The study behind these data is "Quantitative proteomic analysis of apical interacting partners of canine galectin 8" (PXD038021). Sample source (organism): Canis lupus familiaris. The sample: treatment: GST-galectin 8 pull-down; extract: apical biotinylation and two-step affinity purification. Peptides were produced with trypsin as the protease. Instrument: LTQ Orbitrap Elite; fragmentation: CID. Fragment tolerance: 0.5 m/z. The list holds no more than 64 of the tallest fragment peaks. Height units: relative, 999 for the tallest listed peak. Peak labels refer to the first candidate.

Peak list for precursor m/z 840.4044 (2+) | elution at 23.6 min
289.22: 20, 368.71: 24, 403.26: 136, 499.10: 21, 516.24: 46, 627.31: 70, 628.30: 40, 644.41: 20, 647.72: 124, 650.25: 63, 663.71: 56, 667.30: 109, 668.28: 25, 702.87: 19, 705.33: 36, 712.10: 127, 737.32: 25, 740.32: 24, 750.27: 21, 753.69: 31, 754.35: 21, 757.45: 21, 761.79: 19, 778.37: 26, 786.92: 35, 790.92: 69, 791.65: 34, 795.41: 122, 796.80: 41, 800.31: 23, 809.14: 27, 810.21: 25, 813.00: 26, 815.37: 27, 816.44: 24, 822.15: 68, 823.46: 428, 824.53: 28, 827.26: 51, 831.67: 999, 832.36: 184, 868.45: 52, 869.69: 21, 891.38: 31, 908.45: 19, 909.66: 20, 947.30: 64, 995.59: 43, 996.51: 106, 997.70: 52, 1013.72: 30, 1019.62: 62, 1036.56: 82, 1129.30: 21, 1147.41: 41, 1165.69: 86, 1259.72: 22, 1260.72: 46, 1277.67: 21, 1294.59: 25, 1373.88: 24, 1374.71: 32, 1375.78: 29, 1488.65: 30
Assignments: 289.22 y(2) | 403.26 y(3) | 516.24 y(4) | 627.31 b(5)-NH3 | 644.41 b(5) | 647.72 y(10)^2 | 650.25 y(5)-NH3 | 667.30 y(5) | 668.28 y(5) iso1 | 712.10 y(11)^2 | 754.35 b(6)-H2O | 778.37 y(6)-NH3 | 795.41 y(6) | 831.67 prec-H2O^2 | 832.36 prec-NH3^2 | 868.45 b(7)-NH3 | 891.38 y(7)-NH3 | 908.45 y(7) | 995.59 b(8)-H2O | 996.51 b(8)-NH3 | 997.70 b(8)-NH3 iso1 | 1019.62 y(8)-NH3 | 1036.56 y(8) | 1165.69 y(9) | 1259.72 b(10)-H2O | 1260.72 b(10)-NH3 | 1277.67 b(10) | 1374.71 b(11)-NH3 | 1375.78 b(11)-NH3 iso1 | 1488.65 b(12)-NH3
Proposed peptide: QEEKEQIKC[Trioxidation]LNNR
Estimated probability: 90%
Other contenders: n/a
Formula: C66H114N22O27S | Precursor error: -0.1 ppm | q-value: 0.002 | Order taken from the database: Q1-E2, N12-R13